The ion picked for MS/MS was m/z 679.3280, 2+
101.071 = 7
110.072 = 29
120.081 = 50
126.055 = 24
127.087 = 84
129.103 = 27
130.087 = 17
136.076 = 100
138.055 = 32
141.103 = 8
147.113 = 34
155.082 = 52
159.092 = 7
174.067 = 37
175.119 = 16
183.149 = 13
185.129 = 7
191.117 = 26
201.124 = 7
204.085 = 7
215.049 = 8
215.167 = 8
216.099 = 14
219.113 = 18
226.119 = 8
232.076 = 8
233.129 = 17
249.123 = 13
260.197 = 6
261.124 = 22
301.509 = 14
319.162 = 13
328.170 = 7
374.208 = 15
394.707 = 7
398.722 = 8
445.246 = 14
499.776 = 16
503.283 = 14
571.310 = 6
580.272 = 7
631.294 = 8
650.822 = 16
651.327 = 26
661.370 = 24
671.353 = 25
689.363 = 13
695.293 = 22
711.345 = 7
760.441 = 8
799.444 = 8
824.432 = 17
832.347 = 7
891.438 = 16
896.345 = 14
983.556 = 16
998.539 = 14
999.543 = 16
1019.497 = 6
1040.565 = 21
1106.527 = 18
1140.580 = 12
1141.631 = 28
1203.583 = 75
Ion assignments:
ion	m/z
y1 +K	147.113
y3 +GD	319.162
y5 +AL	503.283
y6 +W	689.363
y8 +AM	891.438
y9 +Q	1019.497
y10 +S	1106.527
y11 +P	1203.583
y12^2+ +P	650.822
b2 +GP	155.082
y1-H2O	129.103
y1-NH3	130.087
y6-H2O	671.353
a2	127.087
immonium Q	101.071
immonium W	159.092
Peptide: GPPSQAMWALGDK (fairly high, 90%)
Mods: none
Precursor mass error: -6.0 ppm
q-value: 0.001
Measured neutral mass: 1356.641 Da
Peptide ends: one end was not made by the enzyme

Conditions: A survey of the proteomes of about 100 taxonomically diverse organisms from all kingdoms of life (bacteria, archaea, protists, fungi, plants, animals), measured with one standardized workflow using a microstructured chromatography column. Eukaryotic digests were split into 8 high-pH reversed-phase fractions, while prokaryotes were measured as single runs. The data are used to compare proteome composition across species and to train peptide property prediction. Conditions of this sample: organism: Gallus gallus; fraction: high-pH fraction 7. Peptides were produced with trypsin as the protease. MS/MS on Q Exactive, fragmentation by HCD.